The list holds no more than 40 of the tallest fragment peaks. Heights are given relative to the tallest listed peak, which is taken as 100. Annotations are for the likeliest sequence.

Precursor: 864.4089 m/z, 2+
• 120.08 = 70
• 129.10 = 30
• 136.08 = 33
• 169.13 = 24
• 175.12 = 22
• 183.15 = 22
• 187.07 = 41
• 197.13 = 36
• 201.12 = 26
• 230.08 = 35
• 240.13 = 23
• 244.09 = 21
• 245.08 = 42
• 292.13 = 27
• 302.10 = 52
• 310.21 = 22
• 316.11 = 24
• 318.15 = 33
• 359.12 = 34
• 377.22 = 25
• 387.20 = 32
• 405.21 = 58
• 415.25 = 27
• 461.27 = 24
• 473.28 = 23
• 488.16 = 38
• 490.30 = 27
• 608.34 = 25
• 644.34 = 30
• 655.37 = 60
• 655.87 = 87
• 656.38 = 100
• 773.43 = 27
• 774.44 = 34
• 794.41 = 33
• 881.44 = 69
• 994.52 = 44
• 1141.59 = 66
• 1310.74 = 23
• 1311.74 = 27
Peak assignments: y4 (461.27) | y5 +F (608.34) | y7 +GE (794.41) | y8 +S (881.44) | y9 +L (994.52) | y10 +F (1141.59) | b3 +DGG (230.08) | b4 +E (359.12) | b5 +E (488.16) | y1-H2O (129.10) | internal GGE (244.09) | internal GEE (316.11) | internal FLSG (405.21) | immonium F (120.08)
Top candidate: DGGEEVFLSGEFNSLK (prob. 0.99)
Elemental formula: C76H114N18O28
Mass error: -1.0 ppm
From protein: 2,4-dienoyl-CoA reductase [(3E)-enoyl-CoA-producing], mitochondrial (Decr1, Q9CQ62)
Position in protein: 300-315
Taxon: Mus musculus
Observed mass: 1726.803 Da

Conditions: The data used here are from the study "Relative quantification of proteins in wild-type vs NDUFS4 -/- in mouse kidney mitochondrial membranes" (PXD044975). Organism of origin: Mus musculus. The enzyme used for digestion was trypsin. The instrument was Q Exactive HF, and the fragmentation method was HCD.